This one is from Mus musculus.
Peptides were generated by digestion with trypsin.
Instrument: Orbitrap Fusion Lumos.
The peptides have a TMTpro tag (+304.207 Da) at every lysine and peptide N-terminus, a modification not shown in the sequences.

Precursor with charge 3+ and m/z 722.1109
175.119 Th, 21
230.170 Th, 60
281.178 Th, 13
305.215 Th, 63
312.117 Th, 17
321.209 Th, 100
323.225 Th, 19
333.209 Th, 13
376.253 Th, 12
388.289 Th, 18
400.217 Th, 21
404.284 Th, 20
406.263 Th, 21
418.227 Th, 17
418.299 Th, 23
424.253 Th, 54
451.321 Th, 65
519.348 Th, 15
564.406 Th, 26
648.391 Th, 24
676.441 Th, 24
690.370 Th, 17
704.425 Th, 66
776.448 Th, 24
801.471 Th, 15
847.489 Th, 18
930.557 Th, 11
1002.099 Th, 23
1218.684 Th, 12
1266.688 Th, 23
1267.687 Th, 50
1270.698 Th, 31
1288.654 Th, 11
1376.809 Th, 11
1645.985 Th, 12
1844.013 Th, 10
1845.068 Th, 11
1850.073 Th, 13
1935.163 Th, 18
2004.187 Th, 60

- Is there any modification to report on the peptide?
  No modification to report.

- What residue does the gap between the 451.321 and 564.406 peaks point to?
  Gap 113.085: leucine or isoleucine (L/I), residue mass 113.084.

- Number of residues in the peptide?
  11 residues long.

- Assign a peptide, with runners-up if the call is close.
  TIEQASFSKLK
Chance of being right: 0.99

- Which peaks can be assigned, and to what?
  y1	451.321
intact tag	305.215
y2	564.406
b3	648.391
b4	776.448
b1	406.263
b5	847.489
b2	519.348
y9	1645.985

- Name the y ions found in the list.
  y1, y2 and y9.

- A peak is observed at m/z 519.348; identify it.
  Peak at m/z 519.348, assigned b2: the first 2 residues (TI), charge 1+.

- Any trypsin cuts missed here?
  1, on the C-terminal side of K9.